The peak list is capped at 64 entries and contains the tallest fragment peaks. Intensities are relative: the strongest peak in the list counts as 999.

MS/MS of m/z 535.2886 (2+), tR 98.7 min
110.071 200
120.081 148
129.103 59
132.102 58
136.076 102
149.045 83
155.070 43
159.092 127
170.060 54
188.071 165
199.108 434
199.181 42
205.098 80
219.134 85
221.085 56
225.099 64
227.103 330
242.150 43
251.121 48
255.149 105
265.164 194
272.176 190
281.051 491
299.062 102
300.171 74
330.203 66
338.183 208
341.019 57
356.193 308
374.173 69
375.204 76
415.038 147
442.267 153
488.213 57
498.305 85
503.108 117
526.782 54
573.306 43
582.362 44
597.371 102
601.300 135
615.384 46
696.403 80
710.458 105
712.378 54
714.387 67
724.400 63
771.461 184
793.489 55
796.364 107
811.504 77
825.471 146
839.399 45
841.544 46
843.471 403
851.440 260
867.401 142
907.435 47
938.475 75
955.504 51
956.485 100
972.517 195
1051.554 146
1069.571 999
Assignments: [(132.10, "y1 +L"), (219.13, "y2 +S"), (356.19, "y3 +H"), (582.36, "y5 +LI"), (696.40, "y6 +N"), (843.47, "y7 +F"), (972.52, "y8 +E"), (227.10, "b2 +PE"), (374.17, "b3 +F"), (488.21, "b4 +N"), (601.30, "b5 +L"), (714.39, "b6 +I"), (851.44, "b7 +H"), (938.48, "b8 +S"), (338.18, "y3-H2O"), (825.47, "y7-H2O"), (199.11, "a2"), (573.31, "a5"), (1069.57, "parent"), (375.20, "int. FNL"), (110.07, "immonium H"), (120.08, "immonium F")]
Putative peptide: PEFNLIHSL
Confidence: 99%
Other candidates: none in contention
Modified residues: none | Formula: C50H76N12O14 | Calculated mass: 1068.5604 Da | Precursor error: +2.1 ppm | Bonds covered: 8 of 8 | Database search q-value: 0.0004 | Protein: Periodic tryptophan protein 2 homolog (PWP2, Q15269) | Taxon: Homo sapiens | Observed mass: 1068.563 Da

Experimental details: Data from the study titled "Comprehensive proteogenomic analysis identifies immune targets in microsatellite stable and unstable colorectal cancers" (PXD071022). The sample derives from Homo sapiens. HLA class I immunopeptidomics of primary colorectal tumours was combined with matched RNA-seq. The aim was to find tumour-associated and aberrantly expressed tumour-specific antigens, and to test whether microsatellite-stable tumours are antigen poor compared with microsatellite-unstable ones. Each tumour gave one immunoprecipitation, injected twice. Sample details: material: primary tumor tissue (colon); clinical group: colorectal adenocarcinoma; extract: HLA class I peptides (W6/32 immunoprecipitation). The samples were not digested with a protease. Data acquired on Orbitrap Ascend.